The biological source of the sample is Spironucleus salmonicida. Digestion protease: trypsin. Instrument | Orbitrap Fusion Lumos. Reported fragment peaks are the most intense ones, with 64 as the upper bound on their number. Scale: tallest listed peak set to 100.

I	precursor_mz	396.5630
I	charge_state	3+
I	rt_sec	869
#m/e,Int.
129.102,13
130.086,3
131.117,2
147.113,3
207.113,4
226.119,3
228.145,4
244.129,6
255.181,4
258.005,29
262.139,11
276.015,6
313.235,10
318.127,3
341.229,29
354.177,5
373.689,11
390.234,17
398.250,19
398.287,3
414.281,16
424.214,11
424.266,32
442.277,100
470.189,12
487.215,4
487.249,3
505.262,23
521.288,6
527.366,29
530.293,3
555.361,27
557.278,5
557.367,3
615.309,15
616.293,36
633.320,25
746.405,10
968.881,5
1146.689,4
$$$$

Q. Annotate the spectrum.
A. 147.113 = y1, 262.139 = y2, 390.234 = y3, 505.262 = y4, 633.320 = y5, 746.405 = y6, 228.145 = b2, 341.229 = b3, 442.277 = b4, 555.361 = b5, 521.288 = b9++, 129.102 = y1-H2O, 130.086 = y1-NH3, 244.129 = y2-H2O, 487.249 = y4-H2O, 615.309 = y5-H2O, 616.293 = y5-NH3, 424.266 = b4-H2O, 313.235 = a3, 414.281 = a4, 527.366 = a5, 487.215 = QDKD internal

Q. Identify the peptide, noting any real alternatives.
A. RALTIQDKDK
Chance of being right: 99%
Lower-ranked matches: nothing close

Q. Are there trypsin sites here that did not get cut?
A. Total missed: 2 (after R1 and K8).

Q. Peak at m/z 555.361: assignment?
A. m/z 555.361 corresponds to b5, i.e. the first 5 residues (RALTI), charge 1+.

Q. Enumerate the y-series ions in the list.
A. y1, y2, y3, y4, y5 and y6.